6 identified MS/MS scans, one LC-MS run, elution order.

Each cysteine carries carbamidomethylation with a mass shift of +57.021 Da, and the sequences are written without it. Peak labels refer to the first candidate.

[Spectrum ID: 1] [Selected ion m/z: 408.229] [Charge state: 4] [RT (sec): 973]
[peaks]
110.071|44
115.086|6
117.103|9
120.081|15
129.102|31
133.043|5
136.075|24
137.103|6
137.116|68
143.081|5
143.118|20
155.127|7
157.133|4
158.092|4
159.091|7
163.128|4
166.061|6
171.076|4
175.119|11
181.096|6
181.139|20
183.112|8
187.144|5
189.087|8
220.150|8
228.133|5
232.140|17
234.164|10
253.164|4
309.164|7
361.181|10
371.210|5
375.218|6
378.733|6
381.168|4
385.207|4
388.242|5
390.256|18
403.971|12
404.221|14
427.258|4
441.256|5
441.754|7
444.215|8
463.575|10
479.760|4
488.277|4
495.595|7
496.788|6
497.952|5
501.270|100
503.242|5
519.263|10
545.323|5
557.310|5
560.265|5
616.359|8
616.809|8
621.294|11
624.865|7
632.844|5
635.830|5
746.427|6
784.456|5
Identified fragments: y1 +R at 175.119; y2 +G at 232.140; y3 +E at 361.181; y3++ at 181.096; y5 +PY at 621.294; y9++ at 503.242; y10++ +N at 560.265; y11++ +L at 616.809; y12+++ +R at 463.575; y13+++ +L at 501.270; y1-NH3 at 158.092; b9-NH3++ at 496.788; b10-NH3++ at 545.323; parent-NH3++++ at 403.971; internal RLNG at 441.256; Imm-Y at 136.075; parent-NH3++++ 13C at 404.221
Proposed peptide: KLRLNGGRNPYEGR, probability 0.99
Formula: C69H116N26O20; Calculated monoisotopic mass: 1628.8859 Da

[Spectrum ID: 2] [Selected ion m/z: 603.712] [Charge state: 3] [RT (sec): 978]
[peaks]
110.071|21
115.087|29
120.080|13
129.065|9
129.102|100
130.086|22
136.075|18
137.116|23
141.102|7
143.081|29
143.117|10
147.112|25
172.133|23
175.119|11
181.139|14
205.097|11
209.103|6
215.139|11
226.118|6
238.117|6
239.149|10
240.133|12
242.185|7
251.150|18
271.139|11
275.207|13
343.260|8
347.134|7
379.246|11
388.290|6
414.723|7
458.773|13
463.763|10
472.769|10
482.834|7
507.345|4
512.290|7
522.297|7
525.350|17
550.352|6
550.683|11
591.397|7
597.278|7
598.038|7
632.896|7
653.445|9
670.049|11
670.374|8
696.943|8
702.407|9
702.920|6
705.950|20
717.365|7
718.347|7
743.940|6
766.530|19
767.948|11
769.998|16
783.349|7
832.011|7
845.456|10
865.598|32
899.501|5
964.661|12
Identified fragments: y1 +K at 147.112; y2 +K at 275.207; y3 +L at 388.290; y4 +H at 525.350; y5 +K at 653.445; y6 +L at 766.530; y7 +V at 865.598; y8 +V at 964.661; y8++ at 482.834; y12++ at 705.950; y13++ +K at 769.998; b2 +AA at 143.081; b3 +Q at 271.139; b7 at 717.365; b8 +K at 845.456; b9++ +V at 472.769; b10++ +V at 522.297; b15++ at 832.011; y1-H2O at 129.102; y1-NH3 at 130.086; b8-NH3++ at 414.723; b9-H2O++ at 463.763; b13-H2O++ at 702.407; a2 at 115.087; parent-NH3+++ at 598.038; internal GF at 205.097; internal LK at 242.185; internal HL at 251.150; internal LKH at 379.246; Imm-H at 110.071; Imm-F at 120.080
Proposed peptide: AAQKGFNKVVLKHLKK, probability 0.99
Formula: C84H145N25O19; Calculated monoisotopic mass: 1808.1149 Da

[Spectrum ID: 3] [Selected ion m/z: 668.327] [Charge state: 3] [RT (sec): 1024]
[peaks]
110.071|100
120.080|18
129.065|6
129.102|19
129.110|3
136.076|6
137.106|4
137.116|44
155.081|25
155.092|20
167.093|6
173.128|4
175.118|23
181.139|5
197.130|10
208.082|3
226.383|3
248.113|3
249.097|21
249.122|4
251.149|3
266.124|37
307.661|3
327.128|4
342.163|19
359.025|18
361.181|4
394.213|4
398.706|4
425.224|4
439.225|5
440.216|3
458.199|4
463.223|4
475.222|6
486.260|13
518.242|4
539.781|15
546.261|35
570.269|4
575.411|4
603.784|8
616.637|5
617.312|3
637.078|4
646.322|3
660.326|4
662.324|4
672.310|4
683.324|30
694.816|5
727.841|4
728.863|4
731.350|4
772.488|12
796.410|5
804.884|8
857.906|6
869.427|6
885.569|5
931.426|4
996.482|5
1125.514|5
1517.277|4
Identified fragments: y1 +R at 175.118; y3 +AD at 361.181; y4 +N at 475.222; y5 +A at 546.261; y6 +H at 683.324; y6++ at 342.163; y7 +L at 796.410; y7++ at 398.706; y8++ +E at 463.223; y9 +A at 996.482; y10 +E at 1125.514; y12++ +AF at 672.310; y14++ +HQ at 804.884; b2 +HQ at 266.124; b3 +K at 394.213; b7++ at 439.225; b10++ +EAE at 603.784; b11++ +L at 660.326; b12++ +H at 728.863; y4-NH3 at 458.199; y13-NH3++ at 727.841; b2-H2O at 248.113; b2-NH3 at 249.097; parent-NH3+++ at 662.324; internal LH at 251.149; Imm-H at 110.071; Imm-F at 120.080
Proposed peptide: HQKHQAFEAELHANADR with an M+1 precursor, probability 0.90
Formula: C85H128N30O27; Calculated monoisotopic mass: 2000.9565 Da

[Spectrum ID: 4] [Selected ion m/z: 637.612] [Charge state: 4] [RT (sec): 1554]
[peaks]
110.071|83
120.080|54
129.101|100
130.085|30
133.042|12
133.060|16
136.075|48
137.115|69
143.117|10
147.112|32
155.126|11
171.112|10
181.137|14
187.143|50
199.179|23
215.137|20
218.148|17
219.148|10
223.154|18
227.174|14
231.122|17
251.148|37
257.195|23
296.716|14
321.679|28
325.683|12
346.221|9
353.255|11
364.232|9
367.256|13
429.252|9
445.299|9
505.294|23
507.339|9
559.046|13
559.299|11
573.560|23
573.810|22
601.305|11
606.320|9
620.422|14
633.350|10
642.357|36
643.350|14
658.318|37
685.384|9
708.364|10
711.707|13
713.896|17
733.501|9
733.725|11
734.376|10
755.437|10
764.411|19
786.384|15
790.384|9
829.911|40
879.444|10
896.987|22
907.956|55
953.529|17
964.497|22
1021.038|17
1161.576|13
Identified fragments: y1 +K at 147.112; y2 +A at 218.148; y5 +SSI at 505.294; y6 +H at 642.357; y6++ at 321.679; y7 +I at 755.437; y16++ at 829.911; y17++ +V at 879.444; y18++ +G at 907.956; y19++ +I at 964.497; y20++ +L at 1021.038; y22+++ +HL at 764.411; y22++++ at 573.560; b2 +KK at 257.195; b2++ at 129.101; b4 +HL at 507.339; b5 +L at 620.422; b6 +I at 733.501; b6++ at 367.256; b8++ +GV at 445.299; b17++ at 896.987; b18++ +I at 953.529; y1-NH3 at 130.085; parent-NH3++++ at 633.350; internal IG-CO at 143.117; internal IG at 171.112; internal LL-CO at 199.179; internal HL-CO at 223.154; internal LL at 227.174; internal HL at 251.148; internal HLL at 364.232; Imm-H at 110.071; Imm-C(cam) at 133.042; y22++++ 13C at 573.810
Proposed peptide: KKHLLIGVSSDRGLCGAIHSSIAK, probability 0.99
Formula: C110H191N35O32S; Calculated monoisotopic mass: 2546.4115 Da

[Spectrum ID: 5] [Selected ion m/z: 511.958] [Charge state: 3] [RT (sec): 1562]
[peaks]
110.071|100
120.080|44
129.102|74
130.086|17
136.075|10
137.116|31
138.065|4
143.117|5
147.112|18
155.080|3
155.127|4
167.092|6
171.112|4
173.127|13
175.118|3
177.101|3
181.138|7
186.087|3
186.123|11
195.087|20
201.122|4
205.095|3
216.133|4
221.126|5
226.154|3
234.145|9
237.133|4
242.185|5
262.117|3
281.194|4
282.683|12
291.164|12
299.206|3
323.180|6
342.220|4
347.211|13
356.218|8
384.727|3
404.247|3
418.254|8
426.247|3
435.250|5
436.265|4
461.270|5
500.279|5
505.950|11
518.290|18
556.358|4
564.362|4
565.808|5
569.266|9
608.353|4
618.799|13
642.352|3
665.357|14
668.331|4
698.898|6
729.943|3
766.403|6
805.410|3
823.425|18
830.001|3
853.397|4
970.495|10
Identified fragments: y1 +K at 147.112; y2 +S at 234.145; y3 +G at 291.164; y4 +L at 404.247; y5 +G at 461.270; y6 +G at 518.290; y7 +F at 665.357; y8 +T at 766.403; y9 +G at 823.425; y10 +F at 970.495; y14++ at 698.898; b2 +HG at 195.087; b3 +K at 323.180; b4 +L at 436.265; b5 +K at 564.362; b5++ at 282.683; b6++ +F at 356.218; b7++ +G at 384.727; b8++ +T at 435.250; b11++ +FGG at 565.808; y1-H2O at 129.102; y1-NH3 at 130.086; y2-H2O at 216.133; y6-H2O at 500.279; y9-H2O at 805.410; b4-H2O at 418.254; b6-H2O++ at 347.211; b8-H2O++ at 426.247; b13-NH3++ at 642.352; a2 at 167.092; parent-H2O+++ at 505.950; internal GL-CO at 143.117; internal GL at 171.112; internal FG-CO at 177.101; internal GK at 186.123; internal FG at 205.095; internal KL at 242.185; internal FGG at 262.117; internal GKL at 299.206; Imm-H at 110.071; Imm-F at 120.080
Proposed peptide: HGKLKFGTFGGLGSK, probability 0.99
Formula: C71H112N20O18; Calculated monoisotopic mass: 1532.8463 Da

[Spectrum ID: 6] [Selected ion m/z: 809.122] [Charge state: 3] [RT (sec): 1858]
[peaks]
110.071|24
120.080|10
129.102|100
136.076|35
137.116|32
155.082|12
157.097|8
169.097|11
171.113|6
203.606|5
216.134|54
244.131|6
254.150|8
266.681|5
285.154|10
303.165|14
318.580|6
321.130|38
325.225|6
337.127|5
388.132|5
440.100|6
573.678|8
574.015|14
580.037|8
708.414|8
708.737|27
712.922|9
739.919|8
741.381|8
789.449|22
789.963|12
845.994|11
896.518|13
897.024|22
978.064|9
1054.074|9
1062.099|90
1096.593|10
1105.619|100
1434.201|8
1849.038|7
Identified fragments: y12++ at 739.919; y13++ +V at 789.449; y14++ +L at 845.994; y15++ +T at 896.518; y16++ +Y at 978.064; y18++ +PA at 1062.099; y19++ +S at 1105.619; b2 +SK at 216.134; b3 +S at 303.165; y19-H2O++ at 1096.593; b3-H2O at 285.154; internal PA at 169.097; Imm-H at 110.071; Imm-Y at 136.076; y15++ 13C at 897.024
Proposed peptide: SKSPAYTLVWTRLHNGKLPTR, probability 0.90
Formula: C110H177N33O29; Calculated monoisotopic mass: 2424.3390 Da

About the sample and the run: organism=Homo sapiens. Conditions of this sample: material: primary proximal tubular epithelial cells; method: SILAC spike-in (heavy reference), Q Exactive. The fragmentation method was HCD.